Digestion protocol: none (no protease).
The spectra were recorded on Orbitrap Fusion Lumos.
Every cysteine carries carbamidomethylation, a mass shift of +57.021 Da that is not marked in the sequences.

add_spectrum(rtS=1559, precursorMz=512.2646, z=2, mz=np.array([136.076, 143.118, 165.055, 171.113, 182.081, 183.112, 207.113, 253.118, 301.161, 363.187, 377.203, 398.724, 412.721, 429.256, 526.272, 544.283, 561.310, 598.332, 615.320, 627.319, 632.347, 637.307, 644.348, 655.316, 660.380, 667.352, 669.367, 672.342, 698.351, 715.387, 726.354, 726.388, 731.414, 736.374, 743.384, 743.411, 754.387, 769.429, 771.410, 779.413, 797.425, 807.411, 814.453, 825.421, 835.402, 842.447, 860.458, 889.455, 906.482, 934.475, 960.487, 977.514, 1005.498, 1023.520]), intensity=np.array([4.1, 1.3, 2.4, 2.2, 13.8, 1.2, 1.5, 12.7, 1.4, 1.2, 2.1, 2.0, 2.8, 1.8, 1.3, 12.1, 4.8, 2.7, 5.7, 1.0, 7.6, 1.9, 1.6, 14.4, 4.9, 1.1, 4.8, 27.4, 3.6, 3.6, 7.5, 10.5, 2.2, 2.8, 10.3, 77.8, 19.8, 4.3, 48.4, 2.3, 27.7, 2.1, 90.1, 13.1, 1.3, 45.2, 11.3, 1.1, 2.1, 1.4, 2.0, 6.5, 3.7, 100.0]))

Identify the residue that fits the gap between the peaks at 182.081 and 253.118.
The gap equals 71.037 and corresponds to alanine (A), which has a residue mass of 71.037.

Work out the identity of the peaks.
ion	m/z
p	1023.520
a8	814.453
a7	743.411
b7	771.410
b8	842.447
b6	672.342
b7-NH3	754.387
b6-NH3	655.316
y1	182.081
b8-NH3	825.421
y2	253.118
b5	544.283
Y immonium	136.076
b8-H2O++	412.721
b7-H2O++	377.203
b4	429.256
a6	644.348
b3	301.161
b5-H2O	526.272

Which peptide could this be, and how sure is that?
{"SGRKDQVAY": "99%"}

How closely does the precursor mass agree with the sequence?
We calculate m/z 512.2645, so the error is +0.1 ppm.

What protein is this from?
Importin subunit alpha-3 (KPNA4, O00629, Homo sapiens), residues 398 to 406.

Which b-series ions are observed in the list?
b3, b4, b5, b6, b7 and b8.

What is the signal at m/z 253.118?
The signal at m/z 253.118 is annotated y2: the last 2 residues (AY), charge 1+.